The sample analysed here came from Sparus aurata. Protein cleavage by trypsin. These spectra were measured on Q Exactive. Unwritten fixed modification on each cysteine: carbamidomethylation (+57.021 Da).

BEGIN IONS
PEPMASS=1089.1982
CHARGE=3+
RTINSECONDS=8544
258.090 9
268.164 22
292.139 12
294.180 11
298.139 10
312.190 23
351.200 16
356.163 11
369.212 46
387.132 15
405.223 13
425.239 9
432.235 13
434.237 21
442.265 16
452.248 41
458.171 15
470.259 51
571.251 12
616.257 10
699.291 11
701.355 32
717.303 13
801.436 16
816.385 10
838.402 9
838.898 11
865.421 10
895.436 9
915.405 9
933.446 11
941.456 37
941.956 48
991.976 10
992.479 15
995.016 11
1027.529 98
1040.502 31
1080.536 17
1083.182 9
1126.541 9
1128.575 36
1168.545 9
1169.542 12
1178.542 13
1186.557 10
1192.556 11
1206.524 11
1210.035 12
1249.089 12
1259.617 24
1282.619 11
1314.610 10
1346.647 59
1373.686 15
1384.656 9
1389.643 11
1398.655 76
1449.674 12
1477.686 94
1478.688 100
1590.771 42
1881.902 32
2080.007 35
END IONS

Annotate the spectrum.
- 432.235: y3 +AWR
- 801.436: y6 +QLQ
- 1027.529: y8 +PE
- 1128.575: y9 +T
- 1259.617: y10 +M
- 1346.647: y11 +S
- 1477.686: y12 +M
- 1590.771: y13 +L
- 1881.902: y16 +PGH
- 941.456: y16²⁺
- 991.976: y17²⁺ +T
- 2080.007: y18 +P
- 1040.502: y18²⁺
- 1126.541: y20²⁺ +AT
- 1249.089: y22²⁺ +NM
- 1314.610: y23²⁺ +M
- 1398.655: y25²⁺ +PA
- 312.190: b3 +TPI
- 369.212: b4 +G
- 470.259: b5 +T
- 1186.557: b12
- 1384.656: b14 +PT
- 838.402: b17²⁺ +PGH
- 1168.545: b23²⁺
- 1389.643: y25-H2O²⁺
- 294.180: b3-H2O
- 351.200: b4-H2O
- 452.248: b5-H2O
- 865.421: b9-H2O
- 442.265: a5
- 1083.182: precursor-H2O³⁺
- 268.164: int PIG
- 292.139: int PGH
- 405.223: int PGHL
- 616.257: int PAMNMA
- 838.898: b17²⁺ M+1
- 941.956: y16²⁺ M+1
- 992.479: y17²⁺ M+1
- 1478.688: y12 M+1

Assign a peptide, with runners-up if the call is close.
TPIGTPAMNMATPTPGHLMSMTPEQLQAWR
Probability: 0.90

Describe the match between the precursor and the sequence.
m/z calculated: 1089.1923. Resulting error: +5.4 ppm.

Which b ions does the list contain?
b3, b4, b5, b12, b14, b17 and b23.